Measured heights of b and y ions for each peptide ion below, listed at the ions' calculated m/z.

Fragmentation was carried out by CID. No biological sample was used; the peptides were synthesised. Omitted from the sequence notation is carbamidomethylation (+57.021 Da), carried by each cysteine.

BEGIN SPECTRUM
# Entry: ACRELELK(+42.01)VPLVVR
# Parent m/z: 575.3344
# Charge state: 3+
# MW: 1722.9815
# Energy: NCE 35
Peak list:
583.393|1.000 y(5)
521.771|0.570 b(8)++
292.200|0.270 y(5)++
682.461|0.250 y(6)
1141.603|0.130 b(9)
483.329|0.090 y(8)++
759.345|0.080 b(6)
341.734|0.060 y(6)++
373.256|0.060 y(3)
1042.535|0.060 b(8)
486.340|0.050 y(4)
852.567|0.050 y(7)
872.429|0.050 b(7)
426.787|0.040 y(7)++
436.718|0.040 b(7)++
547.850|0.040 y(9)++
630.303|0.040 b(5)
725.908|0.040 b(12)++
517.219|0.030 b(4)
274.187|0.020 y(2)
676.374|0.020 b(11)++
746.964|0.020 y(12)++
775.442|0.020 b(13)++
388.176|0.010 b(3)
965.651|0.010 y(8)
END SPECTRUM

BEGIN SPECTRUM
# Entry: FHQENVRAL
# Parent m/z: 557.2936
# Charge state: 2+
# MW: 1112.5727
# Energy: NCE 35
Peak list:
829.453|1.000 y(7)
285.135|0.730 b(2)
483.759|0.510 y(8)++
701.394|0.280 y(6)
491.746|0.170 b(8)++
413.193|0.140 b(3)
456.228|0.140 b(7)++
572.352|0.100 y(5)
359.240|0.090 y(3)
286.679|0.080 y(5)++
755.347|0.060 b(6)
458.309|0.040 y(4)
542.236|0.040 b(4)
656.279|0.020 b(5)
END SPECTRUM

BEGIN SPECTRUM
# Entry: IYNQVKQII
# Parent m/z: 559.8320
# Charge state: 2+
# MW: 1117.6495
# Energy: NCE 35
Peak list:
494.285|1.000 b(8)++
874.478|0.843 b(7)
842.509|0.457 y(7)
501.340|0.343 y(4)
437.743|0.329 b(7)++
503.290|0.300 y(8)++
987.562|0.286 b(8)
618.325|0.271 b(5)
245.186|0.186 y(2)
600.408|0.186 y(5)
519.256|0.171 b(4)
277.155|0.143 b(2)
373.245|0.129 y(3)
746.420|0.100 b(6)
421.758|0.086 y(7)++
728.466|0.071 y(6)
391.198|0.057 b(3)
1005.573|0.043 y(8)
END SPECTRUM

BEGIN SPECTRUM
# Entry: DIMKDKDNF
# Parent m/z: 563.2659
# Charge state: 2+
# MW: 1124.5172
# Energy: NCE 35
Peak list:
449.210|1.000 y(7)++
505.752|0.820 y(8)++
897.413|0.670 y(7)
766.373|0.650 y(6)
638.278|0.500 y(5)
229.118|0.350 b(2)
523.251|0.250 y(4)
480.726|0.240 b(8)++
846.403|0.190 b(7)
731.376|0.180 b(6)
603.281|0.140 b(5)
280.129|0.120 y(2)
360.159|0.120 b(3)
383.690|0.070 y(6)++
488.254|0.070 b(4)
244.631|0.060 b(4)++
395.156|0.050 y(3)
166.086|0.040 y(1)
423.705|0.040 b(7)++
302.144|0.030 b(5)++
366.191|0.030 b(6)++
960.445|0.030 b(8)
262.129|0.020 y(4)++
319.643|0.020 y(5)++
END SPECTRUM

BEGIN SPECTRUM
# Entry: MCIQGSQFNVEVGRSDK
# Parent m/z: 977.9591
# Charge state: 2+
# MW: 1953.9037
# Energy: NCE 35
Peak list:
1422.697|1.000 y(13)
790.405|0.903 y(7)
661.363|0.839 y(6)
832.424|0.791 y(15)++
562.294|0.774 y(5)
1150.585|0.629 y(10)
1003.517|0.484 y(9)
912.439|0.419 y(16)++
1278.644|0.355 y(11)
889.474|0.339 y(8)
1365.676|0.323 y(12)
533.221|0.306 b(4)
1165.513|0.306 b(10)
1294.555|0.306 b(11)
904.906|0.258 b(16)++
1550.756|0.226 y(14)
952.402|0.194 b(8)
405.162|0.177 b(3)
775.882|0.177 y(14)++
1393.624|0.177 b(12)
1606.746|0.145 b(14)
292.078|0.129 b(2)
805.333|0.113 b(7)
1663.840|0.113 y(15)
1808.805|0.113 b(16)
677.275|0.097 b(6)
349.172|0.081 y(3)
847.393|0.081 b(15)++
1066.444|0.081 b(9)
590.242|0.065 b(5)
711.852|0.065 y(13)++
803.877|0.065 b(14)++
505.273|0.048 y(4)
1693.778|0.048 b(15)
683.341|0.032 y(12)++
1450.645|0.016 b(13)
END SPECTRUM

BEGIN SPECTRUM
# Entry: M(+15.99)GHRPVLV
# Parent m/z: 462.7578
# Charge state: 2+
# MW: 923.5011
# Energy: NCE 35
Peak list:
404.218|1.000 b(7)++
347.676|0.310 b(6)++
360.729|0.270 y(6)++
498.224|0.160 b(4)
427.292|0.130 y(4)
694.345|0.110 b(6)
583.393|0.080 y(5)
231.170|0.070 y(2)
807.429|0.060 b(7)
720.452|0.050 y(6)
342.123|0.040 b(3)
389.240|0.030 y(7)++
205.064|0.020 b(2)
777.473|0.010 y(7)
END SPECTRUM

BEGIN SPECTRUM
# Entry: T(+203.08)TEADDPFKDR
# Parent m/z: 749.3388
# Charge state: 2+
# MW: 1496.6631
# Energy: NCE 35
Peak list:
662.362|1.000 y(5)
777.389|0.410 y(6)
546.751|0.310 y(9)++
963.453|0.190 y(8)
1323.559|0.130 b(10)
482.230|0.110 y(8)++
721.289|0.110 b(5)
1092.496|0.110 y(9)
836.316|0.090 b(6)
892.416|0.080 y(7)
290.146|0.050 y(2)
535.225|0.040 b(3)
597.275|0.030 y(10)++
418.241|0.010 y(3)
565.309|0.010 y(4)
1208.532|0.010 b(9)
END SPECTRUM

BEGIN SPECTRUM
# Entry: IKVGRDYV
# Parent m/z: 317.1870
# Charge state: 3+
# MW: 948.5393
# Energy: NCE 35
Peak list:
416.737|1.000 b(7)++
418.735|0.667 y(7)++
354.687|0.294 y(6)++
118.086|0.118 y(1)
335.206|0.118 b(6)++
281.150|0.059 y(2)
242.186|0.039 b(2)
396.177|0.020 y(3)
END SPECTRUM

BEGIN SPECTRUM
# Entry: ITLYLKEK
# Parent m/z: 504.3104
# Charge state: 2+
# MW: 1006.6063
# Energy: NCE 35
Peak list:
793.482|1.000 y(6)
680.398|0.550 y(5)
447.768|0.390 y(7)++
397.245|0.290 y(6)++
894.529|0.260 y(7)
517.334|0.220 y(4)
215.139|0.210 b(2)
404.250|0.080 y(3)
861.508|0.080 b(7)
491.286|0.050 b(4)
276.155|0.040 y(2)
604.370|0.030 b(5)
328.223|0.020 b(3)
732.465|0.010 b(6)
END SPECTRUM